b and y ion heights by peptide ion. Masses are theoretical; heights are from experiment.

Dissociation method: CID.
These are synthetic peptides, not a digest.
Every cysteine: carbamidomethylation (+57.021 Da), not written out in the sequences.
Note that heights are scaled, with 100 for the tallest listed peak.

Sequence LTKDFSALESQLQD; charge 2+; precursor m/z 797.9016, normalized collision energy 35
{262.103, 16} y2
{343.234, 4} b3
{375.187, 23} y3
{438.745, 2} b8 2+
{458.261, 23} b4
{503.246, 10} y4
{546.782, 2} b10 2+
{590.278, 45} y5
{605.329, 29} b5
{610.812, 13} b11 2+
{667.354, 22} b12 2+
{690.836, 12} y12 2+
{692.361, 38} b6
{719.321, 67} y6
{731.383, 71} b13 2+
{741.360, 23} y13 2+
{763.398, 55} b7
{832.405, 40} y7
{876.483, 100} b8
{903.442, 24} y8
{990.474, 24} y9
{1005.525, 100} b9
{1092.557, 26} b10
{1137.542, 12} y10
{1220.616, 41} b11
{1252.569, 10} y11
{1333.700, 61} b12
{1380.664, 5} y12

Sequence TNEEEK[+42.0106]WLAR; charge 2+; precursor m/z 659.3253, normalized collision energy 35
{216.098, 16} b2
{246.156, 60} y2
{345.140, 17} b3
{359.240, 54} y3
{474.183, 15} b4
{545.319, 100} y4
{551.780, 10} y8 2+
{603.226, 18} b5
{608.801, 11} y9 2+
{715.425, 59} y5
{773.331, 31} b6
{844.468, 60} y6
{959.411, 26} b7
{973.510, 61} y7
{1072.495, 49} b8
{1102.553, 67} y8
{1143.532, 27} b9

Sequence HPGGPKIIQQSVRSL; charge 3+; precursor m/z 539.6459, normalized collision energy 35
{235.119, 22} b2
{375.235, 4} y3
{400.742, 9} b8 2+
{409.230, 2} y7 2+
{465.772, 4} y8 2+
{474.303, 7} y4
{522.314, 4} y9 2+
{528.801, 11} b10 2+
{561.336, 13} y5
{663.399, 27} y12 2+
{687.394, 4} b7
{689.394, 20} y6
{691.909, 100} y13 2+
{740.436, 60} y14 2+
{743.418, 4} b14 2+
{800.478, 2} b8
{817.453, 11} y7
{930.537, 4} y8

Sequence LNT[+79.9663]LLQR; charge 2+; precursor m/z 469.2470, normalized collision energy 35
{175.119, 20} y1
{228.134, 35} b2
{265.176, 1} y4 2+
{303.178, 62} y2
{355.683, 3} y5 2+
{409.148, 24} b3
{412.705, 22} y6 2+
{416.262, 100} y3
{522.232, 7} b4
{529.346, 47} y4
{635.316, 6} b5
{710.360, 29} y5
{763.375, 6} b6
{824.403, 14} y6

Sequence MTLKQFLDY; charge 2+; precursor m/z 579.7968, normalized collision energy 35
{182.081, 12} y1
{233.095, 13} b2
{297.108, 51} y2
{346.180, 2} b3
{410.192, 8} y3
{431.746, 2} b7 2+
{463.753, 3} y7 2+
{474.274, 5} b4
{489.260, 92} b8 2+
{514.277, 3} y8 2+
{557.261, 14} y4
{602.333, 8} b5
{685.319, 7} y5
{749.401, 20} b6
{813.414, 16} y6
{862.486, 100} b7
{926.498, 35} y7
{977.512, 59} b8
{1027.546, 9} y8

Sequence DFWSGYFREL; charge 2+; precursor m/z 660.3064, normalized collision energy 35
{261.145, 3} y2
{263.103, 6} b2
{417.246, 17} y3
{449.182, 23} b3
{529.259, 45} y8 2+
{530.238, 17} b8 2+
{536.214, 27} b4
{564.314, 38} y4
{593.235, 9} b5
{594.759, 100} b9 2+
{727.377, 17} y5
{756.299, 16} b6
{784.399, 39} y6
{871.431, 52} y7
{903.367, 12} b7
{1057.510, 18} y8
{1059.468, 19} b8
{1188.511, 8} b9

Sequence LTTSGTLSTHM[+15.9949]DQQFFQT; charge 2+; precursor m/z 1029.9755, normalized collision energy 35
{395.193, 24} y3
{460.240, 1} b5
{542.261, 17} y4
{561.288, 3} b6
{573.777, 2} b11 2+
{631.290, 1} b12 2+
{649.777, 1} y10 2+
{670.320, 15} y5
{674.372, 8} b7
{693.293, 2} y11 2+
{695.319, 4} b13 2+
{749.835, 6} y12 2+
{759.349, 22} b14 2+
{761.404, 8} b8
{798.378, 10} y6
{800.359, 10} y13 2+
{828.870, 6} y14 2+
{832.883, 75} b15 2+
{862.452, 5} b9
{872.386, 15} y15 2+
{906.417, 63} b16 2+
{922.910, 23} y16 2+
{970.446, 66} b17 2+
{973.433, 5} y17 2+
{999.511, 25} b10
{1060.440, 4} y8
{1146.546, 8} b11
{1197.499, 17} y9
{1261.573, 27} b12
{1298.547, 20} y10
{1385.579, 42} y11
{1389.631, 58} b13
{1498.663, 5} y12
{1517.690, 84} b14
{1599.711, 1} y13
{1656.732, 1} y14
{1664.758, 100} b15
{1743.764, 2} y15
{1811.827, 75} b16

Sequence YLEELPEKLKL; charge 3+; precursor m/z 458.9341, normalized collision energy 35
{277.155, 11} b2
{364.239, 4} y6 2+
{420.781, 4} y7 2+
{485.303, 4} y8 2+
{549.824, 100} y9 2+
{606.366, 14} y10 2+
{727.471, 4} y6

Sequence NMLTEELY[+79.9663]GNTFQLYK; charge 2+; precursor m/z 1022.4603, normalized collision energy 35
{310.176, 8} y2
{359.175, 11} b3
{423.260, 9} y3
{460.222, 7} b4
{485.753, 1} y8 2+
{551.319, 16} y4
{589.265, 6} b5
{607.268, 1} y9 2+
{663.810, 3} y10 2+
{698.387, 23} y5
{718.308, 12} b6
{728.331, 2} y11 2+
{792.853, 2} y12 2+
{799.435, 19} y6
{831.392, 21} b7
{843.377, 9} y13 2+
{899.919, 31} y14 2+
{913.478, 17} y7
{965.439, 15} y15 2+
{970.499, 100} y8
{1074.421, 42} b8
{1131.443, 9} b9
{1213.529, 79} y9
{1245.486, 12} b10
{1326.613, 29} y10
{1346.533, 16} b11
{1455.656, 11} y11
{1493.602, 8} b12
{1584.698, 16} y12
{1621.660, 14} b13
{1685.746, 17} y13
{1734.745, 10} b14
{1798.830, 2} y14
{1897.808, 10} b15